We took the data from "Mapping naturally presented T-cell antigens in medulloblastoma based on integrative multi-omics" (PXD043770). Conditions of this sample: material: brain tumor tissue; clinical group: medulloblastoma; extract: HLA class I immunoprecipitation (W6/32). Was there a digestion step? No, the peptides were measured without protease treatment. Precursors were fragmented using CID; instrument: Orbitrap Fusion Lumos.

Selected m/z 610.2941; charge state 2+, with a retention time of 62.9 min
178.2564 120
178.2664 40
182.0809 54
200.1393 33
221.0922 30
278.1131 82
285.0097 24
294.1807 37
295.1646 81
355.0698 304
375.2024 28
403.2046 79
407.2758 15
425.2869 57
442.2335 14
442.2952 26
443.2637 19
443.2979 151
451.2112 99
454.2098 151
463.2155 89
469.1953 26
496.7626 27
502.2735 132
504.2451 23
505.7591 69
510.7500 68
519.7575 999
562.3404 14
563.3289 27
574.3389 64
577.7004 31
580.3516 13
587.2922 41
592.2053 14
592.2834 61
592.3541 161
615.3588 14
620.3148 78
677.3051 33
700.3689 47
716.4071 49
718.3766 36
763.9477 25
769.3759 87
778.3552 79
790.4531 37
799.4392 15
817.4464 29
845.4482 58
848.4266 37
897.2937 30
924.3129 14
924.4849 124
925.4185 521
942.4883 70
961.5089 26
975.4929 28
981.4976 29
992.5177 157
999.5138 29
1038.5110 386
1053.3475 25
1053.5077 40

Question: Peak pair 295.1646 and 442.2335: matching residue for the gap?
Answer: The gap comes to 147.0689. The residue that fits is phenylalanine (F), residue mass 147.0684.

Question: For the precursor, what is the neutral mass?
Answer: Evaluating 2 × (m/z − 1.00728) gives 1218.574 Da.

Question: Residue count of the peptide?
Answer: A total of 9 residues.

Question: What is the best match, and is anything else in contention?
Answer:
#1 RMYPETFLY | 99%

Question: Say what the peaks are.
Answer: 182.0809 (y1), 295.1646 (y2), 442.2335 (y3), 769.3759 (y6), 451.2112 (b3), 677.3051 (b5), 778.3552 (b6), 925.4185 (b7), 463.2155 (b7++), 1038.5110 (b8), 519.7575 (b8++), 454.2098 (b7-H2O++), 510.7500 (b8-H2O++)
Apparently also in the isolation window: NIFETIVNNR (2+, m/z 610.32): 375.2024 (b3), 403.2046 (y3), 502.2735 (y4), 504.2451 (b4), 615.3588 (y5), 716.4071 (y6), 718.3766 (b6), 817.4464 (b7), 845.4482 (y7), 992.5177 (y8)